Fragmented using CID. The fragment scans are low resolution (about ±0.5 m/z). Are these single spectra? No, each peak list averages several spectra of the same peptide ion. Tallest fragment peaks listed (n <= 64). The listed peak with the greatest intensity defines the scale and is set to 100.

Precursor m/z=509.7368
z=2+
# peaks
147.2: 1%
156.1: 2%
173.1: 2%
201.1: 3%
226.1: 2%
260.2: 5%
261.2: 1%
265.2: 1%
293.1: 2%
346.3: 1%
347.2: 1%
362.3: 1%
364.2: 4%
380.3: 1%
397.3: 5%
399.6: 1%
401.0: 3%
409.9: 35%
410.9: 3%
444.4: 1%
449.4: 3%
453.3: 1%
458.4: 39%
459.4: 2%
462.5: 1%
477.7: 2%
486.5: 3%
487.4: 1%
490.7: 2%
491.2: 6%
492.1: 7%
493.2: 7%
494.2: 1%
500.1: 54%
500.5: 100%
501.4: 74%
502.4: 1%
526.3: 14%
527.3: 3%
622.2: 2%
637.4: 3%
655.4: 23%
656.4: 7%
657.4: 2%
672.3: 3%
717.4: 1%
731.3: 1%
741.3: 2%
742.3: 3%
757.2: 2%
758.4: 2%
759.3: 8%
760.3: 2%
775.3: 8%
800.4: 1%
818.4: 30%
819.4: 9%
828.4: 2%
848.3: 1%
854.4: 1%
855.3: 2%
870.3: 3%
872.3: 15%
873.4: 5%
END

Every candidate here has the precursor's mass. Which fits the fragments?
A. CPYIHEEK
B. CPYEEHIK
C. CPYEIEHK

B
Number of matched b and y ions: 9 for A, 15 for B and 10 for C.

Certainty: near certain, 99%
Peak labels:
* 173.1 = a2
* 201.1 = b2
* 260.2 = y2
* 364.2 = b3
* 397.3 = y3
* 409.9 = y6++
* 458.4 = y7++
* 493.2 = b4
* 494.2 = b4 M+1
* 500.5 = precursor-H2O++
* 526.3 = y4
* 527.3 = y4 M+1
* 622.2 = b5
* 637.4 = y5-H2O
* 655.4 = y5
* 656.4 = y5 M+1
* 759.3 = b6
* 760.3 = b6 M+1
* 818.4 = y6
* 819.4 = y6 M+1
* 872.3 = b7
* 873.4 = b7 M+1